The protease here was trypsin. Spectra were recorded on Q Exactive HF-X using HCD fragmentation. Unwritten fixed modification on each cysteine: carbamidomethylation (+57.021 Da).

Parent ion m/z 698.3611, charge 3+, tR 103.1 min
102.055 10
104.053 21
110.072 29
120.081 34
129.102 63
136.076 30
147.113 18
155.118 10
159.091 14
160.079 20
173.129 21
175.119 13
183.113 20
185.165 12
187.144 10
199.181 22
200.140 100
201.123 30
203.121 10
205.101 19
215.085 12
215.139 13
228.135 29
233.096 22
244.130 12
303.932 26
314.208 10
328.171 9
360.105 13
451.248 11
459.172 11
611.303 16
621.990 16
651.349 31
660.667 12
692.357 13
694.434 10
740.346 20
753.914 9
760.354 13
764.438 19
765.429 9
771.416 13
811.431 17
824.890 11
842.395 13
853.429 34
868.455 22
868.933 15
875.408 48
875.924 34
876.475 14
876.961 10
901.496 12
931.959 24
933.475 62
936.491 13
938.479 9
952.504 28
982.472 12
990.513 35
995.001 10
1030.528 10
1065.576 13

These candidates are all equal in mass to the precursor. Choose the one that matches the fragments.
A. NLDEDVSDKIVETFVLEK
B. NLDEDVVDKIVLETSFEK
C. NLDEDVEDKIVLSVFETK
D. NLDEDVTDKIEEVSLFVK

It's B: NLDEDVVDKIVLETSFEK. Looking at matched b and y ions, we get 5 for A, 10 for B, 6 for C and 5 for D.

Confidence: 0.99
Labelled peaks:
ion	m/z
imm E	102.06
imm F	120.08
y1-H2O	129.10
y1	147.11
a2	200.14
b2	228.14
int DED	360.11
int DEDV	459.17
y5	611.30
parent-H2O 3+	692.36
y6	740.35
y13 2+	753.91
y14 2+	811.43
y7	853.43
y16 2+	933.48
y8	952.50
y9	1065.58